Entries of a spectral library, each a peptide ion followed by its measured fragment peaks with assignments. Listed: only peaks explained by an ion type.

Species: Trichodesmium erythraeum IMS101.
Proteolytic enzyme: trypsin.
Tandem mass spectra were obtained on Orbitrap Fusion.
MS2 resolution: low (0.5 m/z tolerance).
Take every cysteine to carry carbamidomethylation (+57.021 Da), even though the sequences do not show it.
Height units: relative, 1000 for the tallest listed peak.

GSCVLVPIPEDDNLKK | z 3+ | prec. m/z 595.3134
1169.56[164] <y10+i>
1168.55[220] <y10>
958.46[1000] <y8>
941.44[65] <y8-17>
862.44[41] <y7+i>
861.40[114] <y7>
733.38[53] <y6+i>
732.31[124] <y6>
713.37[43] <b7>
634.31[58] <y11(2+)>
617.33[99] <y5>
616.29[123] <b6>
598.29[118] <b6-18>
588.31[42] <a6>
517.22[124] <b5>
502.33[89] <y4>
479.71[337] <y8(2+)>
404.17[62] <b4>
305.14[71] <b3>
287.14[174] <b3-18>
147.14[53] <y1>
Confidence: 99%

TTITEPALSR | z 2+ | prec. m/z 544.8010
886.50[426] <y8>
868.50[22] <y8-18>
774.40[356] <y7+i>
773.45[1000] <y7>
755.42[30] <y7-18>
672.34[213] <y6>
654.39[45] <y6-18>
527.25[27] <y5-17+i>
526.30[97] <y5-17>
525.25[36] <y5-18>
446.25[30] <y4>
417.19[28] <b4>
400.19[17] <b4-18+i>
399.25[59] <b4-18>
375.26[20] <y3>
316.21[22] <b3>
298.18[109] <b3-18>
272.14[45] <y5(2+)>
262.15[33] <y2>
203.13[194] <b2>
185.12[110] <b2-18>
175.13[223] <y1 or a2>
157.10[80] <y1-18>
Confidence: 99%

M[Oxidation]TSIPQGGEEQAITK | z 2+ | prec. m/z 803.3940
1157.58[1000] <y11>
1140.53[85] <y11-18+i>
1139.68[158] <y11-18>
932.48[108] <y9>
875.56[90] <y8>
674.46[355] <b6>
560.44[99] <y5>
431.22[111] <b4-18>
421.33[140] <a4>
336.12[98] <b3>
318.19[361] <b3-18>
249.15[765] <b2>
248.17[84] <y2>
221.10[115] <a2>
Confidence: 99%

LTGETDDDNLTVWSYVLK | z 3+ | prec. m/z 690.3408
995.48[341] <y8>
961.40[148] <b9>
894.47[405] <y7>
847.24[248] <b8>
796.42[601] <y6+i>
795.41[1000] <y6>
732.29[117] <b7>
714.30[134] <b7-18>
609.34[307] <y5>
522.30[127] <y4>
401.16[117] <b4>
383.14[143] <b4-18>
359.27[234] <y3>
260.17[275] <y2>
215.18[200] <b2>
187.15[275] <a2>
159.13[253] <W immonium>
147.08[123] <y1>
136.05[136] <Y immonium>
129.03[159] <y1-18>
Confidence: 99%